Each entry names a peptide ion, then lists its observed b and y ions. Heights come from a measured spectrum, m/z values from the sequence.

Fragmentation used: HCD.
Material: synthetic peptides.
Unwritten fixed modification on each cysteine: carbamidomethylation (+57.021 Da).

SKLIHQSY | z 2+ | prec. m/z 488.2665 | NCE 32
182.081/100 (y1)
216.134/30 (b2)
269.113/62 (y2)
329.218/12 (b3)
354.214/26 (b6^2)
397.172/24 (y3)
397.730/21 (b7^2)
442.302/25 (b4)
534.231/85 (y4)
579.361/48 (b5)
647.315/37 (y5)
707.420/17 (b6)

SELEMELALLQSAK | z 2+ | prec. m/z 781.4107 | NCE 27
147.113/24 (y1)
217.082/90 (b2)
218.150/10 (y2)
305.182/44 (y3)
330.166/42 (b3)
433.241/27 (y4)
459.209/34 (b4)
546.325/43 (y5)
590.249/14 (b5)
659.409/53 (y6)
719.292/27 (b6)
730.446/77 (y7)
832.376/11 (b7)
843.530/80 (y8)
903.413/13 (b8)
972.572/90 (y9)
1016.497/17 (b9)
1103.613/100 (y10)
1232.656/65 (y11)
1345.740/27 (y12)

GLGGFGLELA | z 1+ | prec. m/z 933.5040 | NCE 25
171.113/4 (b2)
203.139/4 (y2)
285.156/3 (b4)
332.182/5 (y3)
432.224/27 (b5)
445.266/4 (y4)
489.246/24 (b6)
502.287/12 (y5)
602.330/42 (b7)
649.356/13 (y6)
706.377/9 (y7)
731.372/100 (b8)
763.398/25 (y8)
844.456/94 (b9)
876.483/1 (y9)

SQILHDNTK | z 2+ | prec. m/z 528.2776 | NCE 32
147.113/17 (y1)
216.098/100 (b2)
248.160/5 (y2)
307.648/6 (y5^2)
329.182/25 (b3)
362.203/12 (y3)
364.190/5 (y6^2)
420.732/11 (y7^2)
442.266/2 (b4)
477.230/21 (y4)
484.762/3 (y8^2)
614.289/45 (y5)
694.352/6 (b6)
727.373/53 (y6)
808.395/3 (b7)
840.457/41 (y7)
909.442/3 (b8)

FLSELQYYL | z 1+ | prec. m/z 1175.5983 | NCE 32
261.160/84 (b2)
295.165/28 (y2)
348.192/38 (b3)
458.229/56 (y3)
477.234/100 (b4)
590.318/43 (b5)
718.377/29 (b6)
881.440/34 (b7)

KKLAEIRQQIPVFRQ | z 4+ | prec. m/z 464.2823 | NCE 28
129.102/5 (b2^2)
147.076/4 (y1)
257.197/1 (b2)
323.206/1 (b8^3)
323.687/25 (y5^2)
365.893/14 (b9^3)
403.587/1 (b10^3)
450.246/15 (y3)
484.306/7 (b8^2)
548.335/100 (b9^2)
576.009/1 (y14^3)
604.877/25 (b10^2)
646.367/76 (y5)

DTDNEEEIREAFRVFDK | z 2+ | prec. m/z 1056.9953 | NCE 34
147.113/8 (y1)
217.082/7 (b2)
262.140/11 (y2)
332.109/5 (b3)
409.208/10 (y3)
446.152/5 (b4)
508.277/6 (y4)
575.194/10 (b5)
584.317/2 (y9^2)
640.859/20 (y10^2)
664.378/4 (y5)
704.237/2 (b6)
705.380/11 (y11^2)
769.902/14 (y12^2)
803.361/14 (b13^2)
811.446/4 (y6)
833.280/4 (b7)
852.895/6 (b14^2)
882.483/11 (y7)
891.444/47 (y14^2)
926.429/28 (b15^2)
948.958/7 (y15^2)
983.943/100 (b16^2)
999.482/36 (y16^2)
1011.526/7 (y8)
1102.465/2 (b9)
1231.507/4 (b10)

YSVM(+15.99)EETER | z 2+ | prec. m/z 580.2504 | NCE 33
175.119/21 (y1)
251.103/41 (b2)
304.162/10 (y2)
350.171/6 (b3)
405.209/23 (y3)
405.669/26 (y6^2)
455.203/31 (y7^2)
497.206/5 (b4)
498.719/3 (y8^2)
534.252/32 (y4)
663.294/82 (y5)
810.330/100 (y6)
909.398/43 (y7)
996.430/44 (y8)

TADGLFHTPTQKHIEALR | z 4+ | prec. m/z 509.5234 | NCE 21
173.092/18 (b2)
288.119/3 (b3)
369.716/3 (y6^2)
422.203/2 (b8^2)
526.623/3 (y13^3)
583.325/11 (y15^3)
596.844/5 (y10^2)
621.667/100 (y16^3)
645.346/15 (y17^3)
647.367/2 (y11^2)

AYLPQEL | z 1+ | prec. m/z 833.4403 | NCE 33
132.102/5 (y1)
235.108/24 (b2)
348.192/4 (b3)
389.203/8 (y3)
445.245/1 (b4)
486.256/100 (y4)
599.340/10 (y5)
702.346/1 (b6)

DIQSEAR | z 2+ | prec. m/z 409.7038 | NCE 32
175.119/27 (y1)
229.118/12 (b2)
246.156/27 (y2)
357.177/10 (b3)
375.199/13 (y3)
462.231/78 (y4)
590.289/100 (y5)